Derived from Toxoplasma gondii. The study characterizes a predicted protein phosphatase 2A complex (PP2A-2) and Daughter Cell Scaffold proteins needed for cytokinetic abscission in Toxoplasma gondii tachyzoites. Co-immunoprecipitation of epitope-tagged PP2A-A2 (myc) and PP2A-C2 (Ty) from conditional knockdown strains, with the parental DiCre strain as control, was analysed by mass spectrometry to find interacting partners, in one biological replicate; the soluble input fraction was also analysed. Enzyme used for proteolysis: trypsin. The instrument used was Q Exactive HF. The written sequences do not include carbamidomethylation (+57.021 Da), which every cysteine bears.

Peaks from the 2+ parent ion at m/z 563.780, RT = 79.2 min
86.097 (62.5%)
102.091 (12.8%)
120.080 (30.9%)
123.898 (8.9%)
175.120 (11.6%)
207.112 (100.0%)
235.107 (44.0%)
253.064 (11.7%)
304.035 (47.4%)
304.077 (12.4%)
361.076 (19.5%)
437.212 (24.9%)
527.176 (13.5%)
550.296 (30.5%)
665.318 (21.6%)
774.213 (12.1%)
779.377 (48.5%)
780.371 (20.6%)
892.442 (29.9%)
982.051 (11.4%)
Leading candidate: SFINDIFDR
How sure: 0.99
Alternative assignments: none
Modified residues: none
Intensity explained: 70%
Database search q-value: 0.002
Cleavage: one end was not made by the enzyme
Order not shown by the fragments: S1-F2, F7-D8
Assigned peaks: 86.097 immonium L/I, 120.080 immonium F, 175.120 y1, 207.112 a2, 235.107 b2, 437.212 y3, 550.296 y4, 665.318 y5, 779.377 y6, 892.442 y7